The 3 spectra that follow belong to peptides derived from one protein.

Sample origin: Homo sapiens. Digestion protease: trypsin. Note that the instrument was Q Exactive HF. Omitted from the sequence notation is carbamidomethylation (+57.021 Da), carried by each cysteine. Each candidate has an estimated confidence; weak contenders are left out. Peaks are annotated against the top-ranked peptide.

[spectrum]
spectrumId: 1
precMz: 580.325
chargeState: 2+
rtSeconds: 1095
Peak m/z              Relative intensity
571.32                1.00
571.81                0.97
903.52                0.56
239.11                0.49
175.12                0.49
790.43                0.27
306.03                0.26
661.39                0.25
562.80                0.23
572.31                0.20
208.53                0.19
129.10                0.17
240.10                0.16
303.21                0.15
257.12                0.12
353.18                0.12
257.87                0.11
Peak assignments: 175.12 is y1, 303.21 is y2, 661.39 is y5, 790.43 is y6, 903.52 is y7, 257.12 is b2, 239.11 is b2-H2O, 240.10 is b2-NH3, 353.18 is b3-NH3, 571.32 is parent-H2O^2, 571.81 is parent-NH3^2
Top candidate: QQLETEKKR
Certainty: near certain

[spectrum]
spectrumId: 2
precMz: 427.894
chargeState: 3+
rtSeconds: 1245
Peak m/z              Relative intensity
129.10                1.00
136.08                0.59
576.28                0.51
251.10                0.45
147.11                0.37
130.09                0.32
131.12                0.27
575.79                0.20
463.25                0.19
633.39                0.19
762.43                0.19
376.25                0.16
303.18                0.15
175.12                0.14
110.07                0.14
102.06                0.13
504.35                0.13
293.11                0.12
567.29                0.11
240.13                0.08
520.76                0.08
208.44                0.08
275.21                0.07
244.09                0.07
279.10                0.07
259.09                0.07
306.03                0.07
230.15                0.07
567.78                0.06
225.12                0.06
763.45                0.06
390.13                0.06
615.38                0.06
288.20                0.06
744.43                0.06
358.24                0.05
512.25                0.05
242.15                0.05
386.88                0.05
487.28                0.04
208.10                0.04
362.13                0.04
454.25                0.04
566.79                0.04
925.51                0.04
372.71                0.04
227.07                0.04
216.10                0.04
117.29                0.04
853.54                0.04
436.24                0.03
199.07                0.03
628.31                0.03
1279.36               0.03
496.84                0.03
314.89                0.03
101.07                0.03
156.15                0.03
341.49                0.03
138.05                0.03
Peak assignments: 147.11 is y1, 275.21 is y2, 376.25 is y3, 504.35 is y4, 633.39 is y5, 762.43 is y6, 925.51 is y7, 463.25 is y7^2, 520.76 is y8^2, 242.15 is b2, 129.10 is y1-H2O, 130.09 is y1-NH3, 358.24 is y3-H2O, 615.38 is y5-H2O, 744.43 is y6-H2O, 372.71 is y6-H2O^2, 454.25 is y7-H2O^2, 512.25 is y8-NH3^2, 575.79 is y9-H2O^2, 576.28 is y9-NH3^2, 225.12 is b2-NH3, 216.10 is internal QD-CO, 230.15 is internal KT, 244.09 is internal QD, 251.10 is internal DY-CO, 259.09 is internal EE, 279.10 is internal DY, 293.11 is internal YE, 487.28 is internal EKTK, 101.07 is imm. Q, 102.06 is imm. E, 136.08 is imm. Y
Top candidate: LQDYEEKTKK
Certainty: near certain

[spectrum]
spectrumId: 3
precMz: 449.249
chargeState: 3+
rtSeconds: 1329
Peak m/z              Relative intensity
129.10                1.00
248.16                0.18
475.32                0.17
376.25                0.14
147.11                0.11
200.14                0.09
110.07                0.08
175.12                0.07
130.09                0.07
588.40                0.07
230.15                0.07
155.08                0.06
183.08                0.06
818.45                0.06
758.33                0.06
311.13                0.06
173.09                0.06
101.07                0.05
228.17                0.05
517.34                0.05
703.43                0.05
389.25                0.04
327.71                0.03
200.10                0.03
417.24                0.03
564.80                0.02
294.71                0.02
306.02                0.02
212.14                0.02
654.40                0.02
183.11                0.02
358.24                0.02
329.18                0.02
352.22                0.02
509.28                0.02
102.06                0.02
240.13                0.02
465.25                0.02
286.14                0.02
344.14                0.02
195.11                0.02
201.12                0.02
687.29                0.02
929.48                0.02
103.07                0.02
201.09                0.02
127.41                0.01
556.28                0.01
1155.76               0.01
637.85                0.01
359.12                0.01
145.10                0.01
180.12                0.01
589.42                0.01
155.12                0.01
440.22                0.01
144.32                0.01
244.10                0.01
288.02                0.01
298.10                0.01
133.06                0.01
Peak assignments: 147.11 is y1, 248.16 is y2, 376.25 is y3, 475.32 is y4, 588.40 is y5, 294.71 is y5^2, 703.43 is y6, 352.22 is y6^2, 818.45 is y7, 509.28 is y9^2, 637.85 is y11^2, 200.14 is b2, 329.18 is b3, 758.33 is b7, 129.10 is y1-H2O, 130.09 is y1-NH3, 230.15 is y2-H2O, 358.24 is y3-H2O, 180.12 is y3-NH3^2, 929.48 is y8-NH3, 465.25 is y8-NH3^2, 564.80 is y10-H2O^2, 183.11 is b2-NH3, 344.14 is internal DDL, 359.12 is internal QDD, 101.07 is imm. Q, 102.06 is imm. E
Top candidate: AKEAQDDLVKTK
Certainty: near certain

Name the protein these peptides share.
Ezrin (EZR, P15311).

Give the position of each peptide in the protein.
QQLETEKKR (321-329), LQDYEEKTKK (351-360), AKEAQDDLVKTK (449-460).

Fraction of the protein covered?
In residues: 31 of 586, or 5%.